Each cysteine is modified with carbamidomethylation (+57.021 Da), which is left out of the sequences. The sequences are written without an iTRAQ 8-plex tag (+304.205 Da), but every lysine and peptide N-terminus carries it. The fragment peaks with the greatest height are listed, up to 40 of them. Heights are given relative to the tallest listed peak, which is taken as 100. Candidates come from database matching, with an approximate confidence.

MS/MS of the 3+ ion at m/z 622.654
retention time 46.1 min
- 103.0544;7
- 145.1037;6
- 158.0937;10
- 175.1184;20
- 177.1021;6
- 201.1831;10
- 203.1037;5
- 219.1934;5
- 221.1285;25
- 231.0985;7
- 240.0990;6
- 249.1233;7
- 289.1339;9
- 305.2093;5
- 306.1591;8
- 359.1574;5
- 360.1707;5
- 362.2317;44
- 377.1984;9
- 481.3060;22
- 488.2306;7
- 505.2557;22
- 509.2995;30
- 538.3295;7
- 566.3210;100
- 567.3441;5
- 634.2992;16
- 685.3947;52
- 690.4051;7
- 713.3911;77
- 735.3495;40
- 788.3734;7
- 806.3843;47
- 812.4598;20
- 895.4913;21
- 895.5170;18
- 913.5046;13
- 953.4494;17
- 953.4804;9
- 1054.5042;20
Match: GFGFVTFATEQAMR
Match confidence: 99%
Mods: only the fixed ones
Formula: C78[13C]7H128N21[15N]O23S
Share of listed intensity explained: 89%
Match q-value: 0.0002
Observed mass: 1864.940 Da
Residues whose order the peaks leave open: none
What each peak is: 175.1184 = y1, 306.1591 = y2, 377.1984 = y3, 505.2557 = y4, 634.2992 = y5, 735.3495 = y6, 806.3843 = y7, 953.4494 = y8, 1054.5042 = y9, 362.2317 = b1, 509.2995 = b2, 566.3210 = b3, 713.3911 = b4, 812.4598 = b5, 913.5046 = b6, 158.0937 = y1-NH3, 289.1339 = y2-NH3, 360.1707 = y3-NH3, 488.2306 = y4-NH3, 788.3734 = y7-H2O, 895.4913 = b6-H2O, 481.3060 = a2, 538.3295 = a3, 685.3947 = a4, 203.1037 = TE-CO internal, 221.1285 = TF-CO internal, 231.0985 = TE internal, 249.1233 = TF internal, 359.1574 = TEQ internal

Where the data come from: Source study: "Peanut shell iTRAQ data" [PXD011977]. Taxon: Arachis hypogaea. Sample conditions: run type: fraction series; material: shell; extract: high-pH reversed-phase peptide fraction; itraq channels: mixed treatment conditions. The peptides result from digestion with trypsin. The experiment used TripleTOF 5600 as its mass spectrometer.